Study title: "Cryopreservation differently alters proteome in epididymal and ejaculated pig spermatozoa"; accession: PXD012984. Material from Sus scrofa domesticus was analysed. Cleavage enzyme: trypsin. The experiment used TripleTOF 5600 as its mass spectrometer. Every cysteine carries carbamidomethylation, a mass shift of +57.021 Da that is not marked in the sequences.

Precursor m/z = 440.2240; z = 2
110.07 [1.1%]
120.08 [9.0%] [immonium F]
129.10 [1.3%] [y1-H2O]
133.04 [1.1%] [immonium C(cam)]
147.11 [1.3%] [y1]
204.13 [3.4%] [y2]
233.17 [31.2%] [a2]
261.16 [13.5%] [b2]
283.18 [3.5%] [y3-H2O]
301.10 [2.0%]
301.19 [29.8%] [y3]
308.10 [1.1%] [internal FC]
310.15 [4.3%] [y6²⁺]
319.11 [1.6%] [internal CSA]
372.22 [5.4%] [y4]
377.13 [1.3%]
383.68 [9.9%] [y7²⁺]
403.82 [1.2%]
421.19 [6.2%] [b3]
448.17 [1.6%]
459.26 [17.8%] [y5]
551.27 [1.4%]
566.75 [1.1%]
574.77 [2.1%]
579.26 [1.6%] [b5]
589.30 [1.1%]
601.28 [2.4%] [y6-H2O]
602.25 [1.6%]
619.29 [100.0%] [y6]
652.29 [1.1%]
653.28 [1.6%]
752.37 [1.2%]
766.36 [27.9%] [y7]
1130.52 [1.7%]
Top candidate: LFCSAPGK
Conf.: confident
Next best: none close
PTMs: only the fixed ones
Molecular formula: C39H62N10O11S
Calculated mass: 878.4320 Da
Precursor mass error: +1.6 ppm
Precursor neutral mass: 878.433 Da
Order taken from the database: none